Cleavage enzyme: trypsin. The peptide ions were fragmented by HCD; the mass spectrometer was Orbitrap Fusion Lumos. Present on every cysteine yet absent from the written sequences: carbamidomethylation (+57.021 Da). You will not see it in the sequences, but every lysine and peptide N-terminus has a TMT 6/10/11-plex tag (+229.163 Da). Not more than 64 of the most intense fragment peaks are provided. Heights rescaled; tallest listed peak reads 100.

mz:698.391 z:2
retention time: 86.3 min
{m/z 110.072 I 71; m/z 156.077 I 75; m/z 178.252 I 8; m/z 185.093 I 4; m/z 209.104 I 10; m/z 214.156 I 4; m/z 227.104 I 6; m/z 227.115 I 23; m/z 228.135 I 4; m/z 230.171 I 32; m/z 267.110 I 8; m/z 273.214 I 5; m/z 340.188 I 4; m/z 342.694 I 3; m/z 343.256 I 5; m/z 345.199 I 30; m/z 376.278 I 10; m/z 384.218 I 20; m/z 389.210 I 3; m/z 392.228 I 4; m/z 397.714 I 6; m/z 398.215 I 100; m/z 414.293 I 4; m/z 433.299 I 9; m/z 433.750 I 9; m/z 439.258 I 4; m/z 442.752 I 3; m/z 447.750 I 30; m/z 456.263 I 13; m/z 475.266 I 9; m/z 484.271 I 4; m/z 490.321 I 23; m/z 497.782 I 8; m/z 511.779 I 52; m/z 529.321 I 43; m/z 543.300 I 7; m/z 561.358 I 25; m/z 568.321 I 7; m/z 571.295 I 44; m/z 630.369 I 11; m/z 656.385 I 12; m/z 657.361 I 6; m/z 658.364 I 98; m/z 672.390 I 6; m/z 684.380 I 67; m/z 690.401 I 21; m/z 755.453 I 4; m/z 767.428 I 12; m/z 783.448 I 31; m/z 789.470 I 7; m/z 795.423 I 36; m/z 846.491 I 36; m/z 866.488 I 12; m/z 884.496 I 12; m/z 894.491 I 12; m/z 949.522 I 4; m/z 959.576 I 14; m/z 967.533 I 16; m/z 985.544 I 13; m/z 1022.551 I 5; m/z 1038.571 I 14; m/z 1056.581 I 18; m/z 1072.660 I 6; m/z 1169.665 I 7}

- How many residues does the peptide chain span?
  Length: 11 residues.

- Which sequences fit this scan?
  * DPEIVTTALAH | 99%

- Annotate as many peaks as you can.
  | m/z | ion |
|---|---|
| 156.077 | y1 |
| 227.115 | y2 |
| 345.199 | b1 |
| 571.295 | b3 |
| 684.380 | b4 |
| 783.448 | b5 |
| 884.496 | b6 |
| 985.544 | b7 |
| 1056.581 | b8 |
| 1169.665 | b9 |
| 209.104 | y2-H2O |
| 866.488 | b6-H2O |
| 967.533 | b7-H2O |
| 1038.571 | b8-H2O |
| 543.300 | a3 |
| 656.385 | a4 |
| 755.453 | a5 |
| 340.188 | internal PEI |
| 439.258 | internal PEIV |
| 110.072 | H immonium |
| 230.171 | tag ion |

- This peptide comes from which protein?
  Nickel-dependent hydrogenase large subunit (Dhaf_3270, B8G2D8), residues 164 to 174.